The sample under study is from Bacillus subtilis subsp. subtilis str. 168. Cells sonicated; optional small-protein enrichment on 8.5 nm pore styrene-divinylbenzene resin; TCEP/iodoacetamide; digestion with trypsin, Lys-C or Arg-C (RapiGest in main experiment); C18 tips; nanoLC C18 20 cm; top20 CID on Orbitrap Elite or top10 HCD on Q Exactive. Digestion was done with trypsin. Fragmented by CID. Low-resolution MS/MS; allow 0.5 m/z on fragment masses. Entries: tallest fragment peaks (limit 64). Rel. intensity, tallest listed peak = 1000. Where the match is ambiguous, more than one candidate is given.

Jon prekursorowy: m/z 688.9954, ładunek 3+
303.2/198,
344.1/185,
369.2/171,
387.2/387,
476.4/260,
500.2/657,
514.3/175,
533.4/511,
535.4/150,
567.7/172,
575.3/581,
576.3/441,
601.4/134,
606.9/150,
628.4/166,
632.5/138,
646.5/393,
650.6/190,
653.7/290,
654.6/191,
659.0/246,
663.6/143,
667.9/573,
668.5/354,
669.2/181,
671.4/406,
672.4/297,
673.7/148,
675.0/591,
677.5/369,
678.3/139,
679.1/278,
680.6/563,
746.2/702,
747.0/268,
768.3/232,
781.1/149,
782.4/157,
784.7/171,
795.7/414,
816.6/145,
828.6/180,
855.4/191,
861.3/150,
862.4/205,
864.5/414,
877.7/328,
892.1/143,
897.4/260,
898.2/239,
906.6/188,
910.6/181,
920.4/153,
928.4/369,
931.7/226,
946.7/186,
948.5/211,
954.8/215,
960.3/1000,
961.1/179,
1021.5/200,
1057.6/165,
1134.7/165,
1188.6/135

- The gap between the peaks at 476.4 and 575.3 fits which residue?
  Gap of 98.9 observed, consistent with residue mass 99.1 for valine (V).

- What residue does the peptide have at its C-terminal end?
  Lysine, K.

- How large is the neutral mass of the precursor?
  A neutral mass of 2063.964 Da follows from (m/z − 1.00728) × 3.

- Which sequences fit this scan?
  (+43.01)-NDAYKQEELDQIVDDVK [85%]

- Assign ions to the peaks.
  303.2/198 [unassigned],
344.1/185 [b3],
369.2/171 [unassigned],
387.2/387 [unassigned],
476.4/260 [y4],
500.2/657 [unassigned],
514.3/175 [unassigned],
533.4/511 [unassigned],
535.4/150 [unassigned],
567.7/172 [b9(2+)],
575.3/581 [y5],
576.3/441 [unassigned],
601.4/134 [unassigned],
606.9/150 [unassigned],
628.4/166 [unassigned],
632.5/138 [unassigned],
646.5/393 [unassigned],
650.6/190 [unassigned],
653.7/290 [unassigned],
654.6/191 [unassigned],
659.0/246 [unassigned],
663.6/143 [unassigned],
667.9/573 [unassigned],
668.5/354 [unassigned],
669.2/181 [unassigned],
671.4/406 [unassigned],
672.4/297 [unassigned],
673.7/148 [unassigned],
675.0/591 [unassigned],
677.5/369 [unassigned],
678.3/139 [unassigned],
679.1/278 [unassigned],
680.6/563 [unassigned],
746.2/702 [b12(2+)],
747.0/268 [unassigned],
768.3/232 [unassigned],
781.1/149 [unassigned],
782.4/157 [unassigned],
784.7/171 [unassigned],
795.7/414 [b13(2+)],
816.6/145 [y7],
828.6/180 [unassigned],
855.4/191 [unassigned],
861.3/150 [unassigned],
862.4/205 [unassigned],
864.5/414 [unassigned],
877.7/328 [unassigned],
892.1/143 [unassigned],
897.4/260 [y15(2+)],
898.2/239 [unassigned],
906.6/188 [unassigned],
910.6/181 [b15(2+)],
920.4/153 [unassigned],
928.4/369 [unassigned],
931.7/226 [unassigned],
946.7/186 [unassigned],
948.5/211 [unassigned],
954.8/215 [y16(2+)],
960.3/1000 [b16(2+)],
961.1/179 [unassigned],
1021.5/200 [b8],
1057.6/165 [unassigned],
1134.7/165 [unassigned],
1188.6/135 [unassigned]

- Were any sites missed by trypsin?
  No cut occurred after K5, so the count is 1.